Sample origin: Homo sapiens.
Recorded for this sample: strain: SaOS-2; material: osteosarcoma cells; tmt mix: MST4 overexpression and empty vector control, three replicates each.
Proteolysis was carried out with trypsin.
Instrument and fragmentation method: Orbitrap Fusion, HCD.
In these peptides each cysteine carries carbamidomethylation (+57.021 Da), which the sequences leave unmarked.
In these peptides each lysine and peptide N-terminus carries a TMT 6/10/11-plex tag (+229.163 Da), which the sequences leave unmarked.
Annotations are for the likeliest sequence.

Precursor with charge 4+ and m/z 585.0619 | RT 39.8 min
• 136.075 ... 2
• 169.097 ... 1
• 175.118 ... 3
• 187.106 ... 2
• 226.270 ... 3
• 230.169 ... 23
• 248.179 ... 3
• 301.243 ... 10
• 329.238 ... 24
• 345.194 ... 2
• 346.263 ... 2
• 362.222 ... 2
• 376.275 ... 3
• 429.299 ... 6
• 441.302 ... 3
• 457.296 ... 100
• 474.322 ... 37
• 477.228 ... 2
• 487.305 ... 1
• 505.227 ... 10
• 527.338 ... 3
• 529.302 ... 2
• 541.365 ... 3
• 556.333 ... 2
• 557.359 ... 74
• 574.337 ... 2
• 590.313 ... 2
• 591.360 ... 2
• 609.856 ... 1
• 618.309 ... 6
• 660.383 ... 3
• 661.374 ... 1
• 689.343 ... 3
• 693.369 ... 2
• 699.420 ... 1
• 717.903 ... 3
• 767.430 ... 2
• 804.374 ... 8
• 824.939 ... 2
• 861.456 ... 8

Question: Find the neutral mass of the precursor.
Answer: Computed: 2336.218 Da. Method: (m/z − 1.00728) × 4.

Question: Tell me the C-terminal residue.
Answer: That is arginine (R).

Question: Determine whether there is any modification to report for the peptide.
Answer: Modifications to report: none.

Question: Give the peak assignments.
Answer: 175.118 [y1] | 693.369 [y5] | 861.456 [y7] | 609.856 [y8^2] | 660.383 [y9^2] | 717.903 [y10^2] | 767.430 [y11^2] | 824.939 [y12^2] | 345.194 [b1] | 505.227 [b2] | 618.309 [b3] | 689.343 [b4] | 804.374 [b5] | 477.228 [a2] | 590.313 [a3] | 136.075 [Imm-Y] | 230.169 [tag ion]

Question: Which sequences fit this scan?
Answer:
1. DCLADVDTKPAYQNLR	99%

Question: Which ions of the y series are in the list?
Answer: y1, y5, y7, y8, y9, y10, y11 and y12.